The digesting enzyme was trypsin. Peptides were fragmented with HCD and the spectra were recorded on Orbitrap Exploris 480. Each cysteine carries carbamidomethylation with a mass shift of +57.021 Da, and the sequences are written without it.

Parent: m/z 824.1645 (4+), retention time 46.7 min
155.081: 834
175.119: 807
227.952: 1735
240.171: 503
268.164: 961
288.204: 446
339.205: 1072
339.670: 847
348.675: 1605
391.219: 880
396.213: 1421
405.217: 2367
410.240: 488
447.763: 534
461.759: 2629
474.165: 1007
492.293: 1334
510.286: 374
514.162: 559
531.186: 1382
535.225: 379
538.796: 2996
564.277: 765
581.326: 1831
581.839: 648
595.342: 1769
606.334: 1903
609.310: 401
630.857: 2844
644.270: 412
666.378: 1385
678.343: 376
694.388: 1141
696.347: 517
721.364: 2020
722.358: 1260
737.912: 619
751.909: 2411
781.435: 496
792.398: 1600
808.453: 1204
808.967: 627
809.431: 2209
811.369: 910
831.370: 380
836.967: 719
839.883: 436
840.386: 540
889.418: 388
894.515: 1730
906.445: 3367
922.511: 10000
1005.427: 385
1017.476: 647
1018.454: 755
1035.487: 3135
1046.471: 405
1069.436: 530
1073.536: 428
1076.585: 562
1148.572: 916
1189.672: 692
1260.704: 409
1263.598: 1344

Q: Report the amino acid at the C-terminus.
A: Arginine, written R.

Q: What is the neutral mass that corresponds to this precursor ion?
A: 3292.629 Da [(m/z − 1.00728) × 4].

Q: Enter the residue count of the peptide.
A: Length: 31 residues.

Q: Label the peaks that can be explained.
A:
y1 +R 175.119
y2 +L 288.204
y4 +GF 492.293
y5 +N 606.334
y6 +D 721.364
y7 +A 792.398
y8 +N 906.445
y9 +E 1035.487
y10 +L 1148.572
y11 +D 1263.598
y14++ +PNM(ox) 811.369
y15++ +G 839.883
y19++ 1017.476
b5 609.310
b6 +S 696.347
b6++ 348.675
b7 +L 809.431
b7++ 405.217
b8 +L 922.511
b8++ 461.759
b9++ +P 510.286
b10 +G 1076.585
b10++ 538.796
b11 +I 1189.672
b11++ 595.342
b12 +A 1260.704
b12++ 630.857
b13++ +A 666.378
b15++ +GN 751.909
b16++ +I 808.453
b17++ +G 836.967
b21++ 1073.536
y8-NH3 889.418
y9-NH3 1018.454
y15-NH3++ 831.370
b6-H2O++ 339.670
b7-H2O++ 396.213
a7 781.435
a8 894.515
internal PG 155.081
internal LPG 268.164
internal PGIA 339.205
internal PGIAA 410.240
internal PNM(ox)D 474.165
y15++ isotope 840.386

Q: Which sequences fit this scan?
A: SLRDHSLLPGIAAGNIGPNM(ox)DLENADNGFLR, very strong, 99%

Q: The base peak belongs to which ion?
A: The peak at m/z 922.511 is b8: the first 8 residues (SLRDHSLL), charge 1+.

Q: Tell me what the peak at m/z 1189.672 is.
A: m/z 1189.672 = b11; the first 11 residues (SLRDHSLLPGI), charge 1+.